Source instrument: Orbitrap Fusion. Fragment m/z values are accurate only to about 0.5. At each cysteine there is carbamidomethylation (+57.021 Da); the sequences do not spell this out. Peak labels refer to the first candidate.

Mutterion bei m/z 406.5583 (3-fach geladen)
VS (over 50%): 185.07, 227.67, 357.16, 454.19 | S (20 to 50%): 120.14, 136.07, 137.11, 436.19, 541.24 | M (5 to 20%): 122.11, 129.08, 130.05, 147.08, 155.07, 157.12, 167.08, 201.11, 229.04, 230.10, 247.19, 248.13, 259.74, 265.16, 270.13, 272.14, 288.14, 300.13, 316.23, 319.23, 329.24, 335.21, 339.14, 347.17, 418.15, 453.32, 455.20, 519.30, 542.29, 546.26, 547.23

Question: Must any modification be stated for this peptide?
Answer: Yes, a heavy SILAC label on K2 and a heavy SILAC label on R11.

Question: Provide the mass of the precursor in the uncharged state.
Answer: Mass (neutral) 1216.653 Da, computed as (m/z − 1.00728) × 3.

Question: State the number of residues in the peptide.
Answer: 11 residues.

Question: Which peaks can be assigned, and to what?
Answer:
y1 +R[Label:13C(6)15N(4)]	185.07
y2 +D	300.13
y3 +G	357.16
y4 +P	454.19
y4++	227.67
y5 +S	541.24
b2 +QK[Label:13C(6)15N(2)]	265.16
y1-H2O	167.08
y4-H2O	436.19
b2-NH3	248.13
b3-NH3	347.17
b5-H2O	546.26
b2-H2O or b4++	247.19
b6++ or y3-H2O	339.14
y4 iso1	455.20
y5 iso1	542.29

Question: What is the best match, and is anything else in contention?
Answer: QK[Label:13C(6)15N(2)]VEALSPGDR[Label:13C(6)15N(4)]
Estimated confidence: near certain

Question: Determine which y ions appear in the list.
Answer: y1, y2, y3, y4 and y5.

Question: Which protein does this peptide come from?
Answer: Presequence protease, mitochondrial (PITRM1, Q5JRX3), residues 524 to 534.

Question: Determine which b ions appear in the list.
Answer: b2.

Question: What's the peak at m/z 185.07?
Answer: m/z 185.07 is labelled y1, which refers to the last residue (R), charge 1+.